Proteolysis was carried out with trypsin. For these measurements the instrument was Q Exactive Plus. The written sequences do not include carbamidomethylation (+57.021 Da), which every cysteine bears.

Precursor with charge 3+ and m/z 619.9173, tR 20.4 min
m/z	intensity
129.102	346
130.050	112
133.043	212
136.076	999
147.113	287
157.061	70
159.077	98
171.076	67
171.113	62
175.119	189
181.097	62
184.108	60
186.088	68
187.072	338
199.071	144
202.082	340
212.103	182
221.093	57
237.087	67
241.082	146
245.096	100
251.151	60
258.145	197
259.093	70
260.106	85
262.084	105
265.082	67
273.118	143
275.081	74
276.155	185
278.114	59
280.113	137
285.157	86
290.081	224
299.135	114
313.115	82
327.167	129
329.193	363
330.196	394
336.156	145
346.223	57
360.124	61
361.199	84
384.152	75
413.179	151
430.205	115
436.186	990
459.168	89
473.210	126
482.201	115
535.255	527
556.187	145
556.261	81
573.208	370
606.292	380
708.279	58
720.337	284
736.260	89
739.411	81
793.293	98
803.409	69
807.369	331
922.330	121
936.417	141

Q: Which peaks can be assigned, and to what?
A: y1-H2O+ (129.102); imm. C(cam) (133.043); imm. Y (136.076); y1+ (147.113); internal GE-CO (159.077); internal AV (171.113); a2+ (184.108); internal NA (186.088); internal GE (187.072); internal SN (202.082); b2+ (212.103); internal YG (221.093); internal EE-H2O (241.082); y2-H2O+ (258.145); internal EE (259.093); internal VC (260.106); internal CE-CO (262.084); internal SNA (273.118); internal NC (275.081); y2+ (276.155); internal NAV (285.157); internal CE (290.081); b3+ (299.135); b4+ (413.179); y3+ (436.186); internal PSNC (459.168); y4+ (535.255); b5-NH3+ (556.187); b5+ (573.208); y5+ (606.292); y6+ (720.337); b7+ (793.293); y7+ (807.369); b8+ (922.330); y8+ (936.417)

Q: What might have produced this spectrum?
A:
* NPSNCYGEESNAVCEK	confident

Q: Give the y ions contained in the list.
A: y1, y2, y3, y4, y5, y6, y7 and y8.